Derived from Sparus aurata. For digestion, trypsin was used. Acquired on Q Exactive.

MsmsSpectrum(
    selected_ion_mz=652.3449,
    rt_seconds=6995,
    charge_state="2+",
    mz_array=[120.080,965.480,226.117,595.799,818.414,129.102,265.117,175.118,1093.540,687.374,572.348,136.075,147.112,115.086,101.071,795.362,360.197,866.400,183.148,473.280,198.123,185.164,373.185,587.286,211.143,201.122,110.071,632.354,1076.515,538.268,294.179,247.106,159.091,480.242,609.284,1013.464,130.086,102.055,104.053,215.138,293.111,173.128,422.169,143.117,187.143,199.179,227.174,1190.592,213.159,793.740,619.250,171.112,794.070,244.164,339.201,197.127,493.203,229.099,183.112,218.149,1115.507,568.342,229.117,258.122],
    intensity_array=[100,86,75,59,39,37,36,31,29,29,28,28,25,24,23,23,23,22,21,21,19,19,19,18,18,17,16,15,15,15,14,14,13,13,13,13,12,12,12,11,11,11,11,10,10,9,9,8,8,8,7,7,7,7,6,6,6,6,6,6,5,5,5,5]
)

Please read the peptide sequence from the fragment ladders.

Precursor (2+) at m/z 652.3449: neutral mass 1302.675 Da.

y series, reading in from the C-terminus, initial value water plus a proton (19.018):
y1 175.118: +156.100 = R
y3 360.197: +185.079 = possibly A + N, or G + Q
y4 473.280: +113.083 = L/I
y5 572.348: +99.068 = V
y6 687.374: +115.026 = D
y7 818.414: +131.040 = M
y8 965.480: +147.066 = F
y9 1093.540: +128.060 = Q
y10 1190.592: +97.052 = P
Remaining mass between the last y ion and MH+: 113.09 = L/I

Start at 1.007 (a proton) and follow the b series from the N-terminus:
b2 211.143: +210.136 = possibly L/I + P
b3 339.201: +128.058 = Q

So far the sequence reads LPQFMDVL(185.079 Da)R, with masses in place of the unread parts. Any L could be I.

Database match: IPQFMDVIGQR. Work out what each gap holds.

Gap 185.079 -> GQ (185.080)
Its calculated mass is 1302.675 Da, and the precursor gives 1302.675.

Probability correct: 99%
Assigned peaks: 120.080 is immonium F, 965.480 is y8, 226.117 is PQ internal, 595.799 is y10(2+), 818.414 is y7, 175.118 is y1, 1093.540 is y9, 687.374 is y6, 572.348 is y5, 101.071 is immonium Q, 360.197 is y3, 183.148 is a2, 473.280 is y4, 198.123 is PQ-CO internal, 185.164 is VI-CO internal, 373.185 is PQF internal, 587.286 is y10-NH3(2+), 211.143 is b2, 1076.515 is y9-NH3, 538.268 is y9-H2O(2+), 104.053 is immonium M, 143.117 is IG-CO internal, 1190.592 is y10, 213.159 is VI internal, 619.250 is PQFMD internal, 171.112 is IG internal, 339.201 is b3